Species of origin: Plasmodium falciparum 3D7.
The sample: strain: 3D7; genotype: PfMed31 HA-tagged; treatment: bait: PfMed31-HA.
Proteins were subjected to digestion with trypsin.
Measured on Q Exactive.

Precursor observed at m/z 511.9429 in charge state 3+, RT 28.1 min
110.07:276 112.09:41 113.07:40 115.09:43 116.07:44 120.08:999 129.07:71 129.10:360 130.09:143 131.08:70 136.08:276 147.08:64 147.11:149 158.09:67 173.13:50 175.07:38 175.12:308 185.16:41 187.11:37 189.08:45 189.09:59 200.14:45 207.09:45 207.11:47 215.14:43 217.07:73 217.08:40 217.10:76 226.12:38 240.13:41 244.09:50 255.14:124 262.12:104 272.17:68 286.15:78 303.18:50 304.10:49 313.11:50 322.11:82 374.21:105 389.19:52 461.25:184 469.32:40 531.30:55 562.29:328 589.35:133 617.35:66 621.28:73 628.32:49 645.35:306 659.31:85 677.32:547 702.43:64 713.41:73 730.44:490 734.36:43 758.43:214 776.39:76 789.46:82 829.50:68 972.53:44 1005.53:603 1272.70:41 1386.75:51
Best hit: FNIRNIVDTSAQR - 99%
PTMs: none; Molecular formula: C65H108N22O21; Matched intensity: 54%; Backbone bonds with an ion: 11 of 12; Source protein: 40S ribosomal protein S26 (PF3D7_0217800, O96258); Neutral mass: 1532.807 Da; Order not fixed by the main ion series: I3-R4
Assignments: 175.12 (y1) | 303.18 (y2) | 374.21 (y3) | 461.25 (y4) | 562.29 (y5) | 677.32 (y6) | 776.39 (y7) | 1272.70 (y11) | 1386.75 (y12) | 262.12 (b2) | 531.30 (b4) | 645.35 (b5) | 758.43 (b6) | 972.53 (b8) | 158.09 (y1-17) | 286.15 (y2-17) | 659.31 (y6-18) | 628.32 (b5-17) | 617.35 (a5) | 730.44 (a6) | 189.09 (internal TS) | 217.08 (internal DT) | 112.09 (imm(R-17)) | 120.08 (imm(F))